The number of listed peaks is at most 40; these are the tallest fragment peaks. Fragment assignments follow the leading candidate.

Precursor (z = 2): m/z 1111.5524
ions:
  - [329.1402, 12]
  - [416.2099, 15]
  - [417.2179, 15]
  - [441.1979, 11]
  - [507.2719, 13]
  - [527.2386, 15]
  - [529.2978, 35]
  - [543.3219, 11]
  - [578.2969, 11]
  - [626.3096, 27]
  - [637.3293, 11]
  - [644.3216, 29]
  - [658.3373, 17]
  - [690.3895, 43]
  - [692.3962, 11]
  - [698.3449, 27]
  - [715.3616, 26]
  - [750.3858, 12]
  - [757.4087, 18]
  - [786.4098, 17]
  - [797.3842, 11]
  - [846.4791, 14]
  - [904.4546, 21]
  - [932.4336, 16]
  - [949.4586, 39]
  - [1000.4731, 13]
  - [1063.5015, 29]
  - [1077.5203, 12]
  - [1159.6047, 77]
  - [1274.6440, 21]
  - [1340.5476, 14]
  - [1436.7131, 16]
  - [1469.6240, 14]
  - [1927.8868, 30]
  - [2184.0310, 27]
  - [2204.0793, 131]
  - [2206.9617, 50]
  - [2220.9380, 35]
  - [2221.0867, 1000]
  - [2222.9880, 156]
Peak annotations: 543.3219 y5; 690.3895 y6 +F; 846.4791 y8 +GV; 1159.6047 y11 +PDT; 637.3293 y12++ +N; 1436.7131 y13 +Y; 416.2099 b4; 529.2978 b5 +I; 715.3616 b7 +GE; 949.4586 b9 +AY; 1063.5015 b10 +N; 932.4336 b9-NH3
Top candidate: VTTNIGEAYNPDTGVFTAPVR [highly likely, 90%]
Modifications: none
Monoisotopic mass: 2221.1015 Da
Precursor mass error: -5.1 ppm
Share of listed intensity explained: 16%
Bonds covered: 9 of 20
From protein: C1q domain-containing protein (GSONMT00038951001, A0A060WRX4)
Order not shown by the fragments: V1-N4, G6-E7, P11-T13, G14-V15, T17-R21

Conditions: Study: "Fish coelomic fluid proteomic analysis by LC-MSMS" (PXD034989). enzyme=trypsin. These spectra were measured on timsTOF Pro.